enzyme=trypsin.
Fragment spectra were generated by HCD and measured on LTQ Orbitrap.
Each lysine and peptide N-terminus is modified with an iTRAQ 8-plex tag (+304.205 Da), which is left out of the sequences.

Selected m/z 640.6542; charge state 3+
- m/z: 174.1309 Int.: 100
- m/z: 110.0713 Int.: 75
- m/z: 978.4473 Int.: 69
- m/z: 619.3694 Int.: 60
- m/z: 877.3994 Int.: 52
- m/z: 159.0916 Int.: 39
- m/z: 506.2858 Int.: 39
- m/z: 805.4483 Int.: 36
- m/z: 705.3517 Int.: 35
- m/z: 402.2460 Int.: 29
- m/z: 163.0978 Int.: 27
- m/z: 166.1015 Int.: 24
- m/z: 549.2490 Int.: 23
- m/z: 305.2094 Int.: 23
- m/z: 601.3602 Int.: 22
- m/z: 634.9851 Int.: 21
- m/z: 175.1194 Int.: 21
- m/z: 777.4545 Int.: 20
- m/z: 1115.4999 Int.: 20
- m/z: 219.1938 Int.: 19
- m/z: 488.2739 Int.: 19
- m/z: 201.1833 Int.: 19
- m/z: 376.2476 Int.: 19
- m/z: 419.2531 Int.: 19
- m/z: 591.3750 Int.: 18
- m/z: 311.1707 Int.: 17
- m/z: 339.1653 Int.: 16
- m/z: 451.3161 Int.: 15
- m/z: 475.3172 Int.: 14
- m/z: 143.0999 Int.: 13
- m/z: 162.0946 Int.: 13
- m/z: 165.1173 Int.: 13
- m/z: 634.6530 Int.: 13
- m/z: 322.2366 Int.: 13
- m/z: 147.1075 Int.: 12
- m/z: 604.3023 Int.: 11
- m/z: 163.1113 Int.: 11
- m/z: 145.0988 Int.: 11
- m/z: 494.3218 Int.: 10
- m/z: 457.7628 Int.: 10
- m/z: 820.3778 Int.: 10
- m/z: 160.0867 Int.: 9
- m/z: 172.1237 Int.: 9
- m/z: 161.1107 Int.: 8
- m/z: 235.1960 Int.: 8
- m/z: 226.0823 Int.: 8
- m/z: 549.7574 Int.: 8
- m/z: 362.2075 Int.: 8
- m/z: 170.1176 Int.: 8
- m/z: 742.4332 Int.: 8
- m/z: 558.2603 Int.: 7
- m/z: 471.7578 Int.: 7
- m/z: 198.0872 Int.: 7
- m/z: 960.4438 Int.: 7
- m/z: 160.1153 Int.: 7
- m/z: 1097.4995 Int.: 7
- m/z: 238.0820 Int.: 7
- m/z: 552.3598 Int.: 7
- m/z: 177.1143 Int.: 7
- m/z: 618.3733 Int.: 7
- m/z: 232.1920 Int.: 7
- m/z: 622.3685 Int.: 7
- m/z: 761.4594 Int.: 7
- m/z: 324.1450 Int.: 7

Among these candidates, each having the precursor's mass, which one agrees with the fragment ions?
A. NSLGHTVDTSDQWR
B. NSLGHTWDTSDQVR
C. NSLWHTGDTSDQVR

C, peptide NSLWHTGDTSDQVR. Count the b and y ions that match: 4 for A, 8 for B and 14 for C.

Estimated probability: 99%
Interpreted peaks:
* 110.0713 = H immonium
* 159.0916 = W immonium
* 175.1194 = y1
* 305.2094 = tag ion
* 324.1450 = int(WH)
* 402.2460 = y3
* 419.2531 = b1
* 471.7578 = b5++
* 488.2739 = b2-H2O
* 506.2858 = b2
* 549.2490 = y10-H2O++
* 558.2603 = y10++
* 591.3750 = a3
* 601.3602 = b3-H2O
* 604.3023 = y5
* 619.3694 = b3
* 634.6530 = p-H2O+++
* 634.9851 = p-NH3+++
* 705.3517 = y6
* 777.4545 = a4
* 805.4483 = b4
* 820.3778 = y7
* 877.3994 = y8
* 960.4438 = y9-H2O
* 978.4473 = y9
* 1097.4995 = y10-H2O
* 1115.4999 = y10